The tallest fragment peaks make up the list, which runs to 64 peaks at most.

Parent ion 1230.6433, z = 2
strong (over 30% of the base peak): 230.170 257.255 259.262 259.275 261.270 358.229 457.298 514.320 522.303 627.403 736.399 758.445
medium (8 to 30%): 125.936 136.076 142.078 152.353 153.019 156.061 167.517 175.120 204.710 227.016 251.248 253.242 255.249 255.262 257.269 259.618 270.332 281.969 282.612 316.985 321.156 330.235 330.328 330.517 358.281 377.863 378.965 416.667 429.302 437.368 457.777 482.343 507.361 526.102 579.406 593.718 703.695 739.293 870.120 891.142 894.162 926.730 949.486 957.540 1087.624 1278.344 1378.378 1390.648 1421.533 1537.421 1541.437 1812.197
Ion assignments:
y1: 175.12
y4: 522.30
y6: 736.40
b1: 358.23
b2: 457.30
b3: 514.32
b4: 627.40
b5: 758.45
b7: 957.54
y2-NH3: 321.16
a1: 330.24
a2: 429.30
immonium Y: 136.08
whole tag: 230.17
Rank 1: [TMT6plex]-QVGIMQALANEQPDVDAIYR
Confidence: 0.99
Modified residues: a TMT 6/10/11-plex tag on the N-terminus
Molecular formula: C104[13C]4H175N28[15N]O34S
Explained intensity: 39%
Backbone bonds with an ion: 9 of 19
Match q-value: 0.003
From protein: Uncharacterized protein (MGAL_10B085410, A0A8B6G8K2)
Location: 106-125
Residues whose order the peaks leave open: Q6-A7, L8-D14, V15-D16, A17-Y19

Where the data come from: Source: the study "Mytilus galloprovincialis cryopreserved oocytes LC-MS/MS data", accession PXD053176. Taxonomy: Mytilus galloprovincialis. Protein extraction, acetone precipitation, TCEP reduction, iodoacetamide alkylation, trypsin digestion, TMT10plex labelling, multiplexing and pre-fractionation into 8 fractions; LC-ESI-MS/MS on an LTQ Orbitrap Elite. Sample conditions: material: oocytes; multiplexed conditions: seawater control, DMSO 1.5 M, ethylene glycol 1.5 M, each cryoprotectant with flash freezing or monitored slow freezing; fraction: 4. Proteolytic enzyme: trypsin. Data acquired on LTQ Orbitrap Elite.